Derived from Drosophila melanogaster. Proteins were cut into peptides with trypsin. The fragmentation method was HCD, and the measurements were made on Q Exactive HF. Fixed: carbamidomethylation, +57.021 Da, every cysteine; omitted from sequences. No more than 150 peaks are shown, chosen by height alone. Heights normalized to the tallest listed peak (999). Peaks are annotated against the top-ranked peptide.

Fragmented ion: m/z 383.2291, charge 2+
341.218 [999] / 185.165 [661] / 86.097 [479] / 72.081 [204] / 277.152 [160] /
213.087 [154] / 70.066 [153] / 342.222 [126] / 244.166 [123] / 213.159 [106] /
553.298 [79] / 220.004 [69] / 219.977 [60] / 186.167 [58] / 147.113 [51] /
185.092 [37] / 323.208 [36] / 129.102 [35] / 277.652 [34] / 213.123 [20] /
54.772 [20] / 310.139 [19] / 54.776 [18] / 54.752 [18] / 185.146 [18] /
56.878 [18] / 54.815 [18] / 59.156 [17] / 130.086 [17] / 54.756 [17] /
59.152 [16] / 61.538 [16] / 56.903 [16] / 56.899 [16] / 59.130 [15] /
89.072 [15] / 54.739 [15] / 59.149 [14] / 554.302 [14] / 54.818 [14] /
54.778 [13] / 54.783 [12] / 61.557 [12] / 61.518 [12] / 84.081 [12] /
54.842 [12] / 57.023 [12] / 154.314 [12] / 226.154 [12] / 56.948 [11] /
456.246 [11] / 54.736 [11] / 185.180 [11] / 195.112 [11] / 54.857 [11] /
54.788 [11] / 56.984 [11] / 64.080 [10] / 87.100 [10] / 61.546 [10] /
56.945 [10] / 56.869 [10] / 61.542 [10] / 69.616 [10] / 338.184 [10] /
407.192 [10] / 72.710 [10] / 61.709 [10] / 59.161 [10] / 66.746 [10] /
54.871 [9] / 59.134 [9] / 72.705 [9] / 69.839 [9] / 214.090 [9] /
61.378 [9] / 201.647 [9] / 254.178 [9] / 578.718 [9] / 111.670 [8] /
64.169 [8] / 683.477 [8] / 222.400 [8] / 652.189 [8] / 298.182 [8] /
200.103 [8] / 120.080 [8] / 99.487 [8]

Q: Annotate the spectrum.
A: 147.113 (y1+ +K), 244.166 (y2+ +P), 341.218 (y3+ +P), 456.246 (y4+ +D), 553.298 (y5+ +P), 277.152 (y5++), 213.159 (b2+ +LV), 129.102 (y1-H2O+), 130.086 (y1-NH3+), 226.154 (y2-H2O+), 323.208 (y3-H2O+), 185.165 (a2+), 185.092 (internal PD-CO), 195.112 (internal PP), 213.087 (internal PD), 310.139 (internal PDP), 407.192 (internal PDPP), 70.066 (P immonium), 72.081 (V immonium), 84.081 (K-NH3 immonium), 86.097 (L/I immonium), 87.100 (L/I immonium 13C), 186.167 (a2+ 13C), 214.090 (internal PD 13C), 277.652 (y5++ 13C), 342.222 (y3+ 13C), 554.302 (y5+ 13C)

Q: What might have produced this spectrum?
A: LVPDPPK (firm)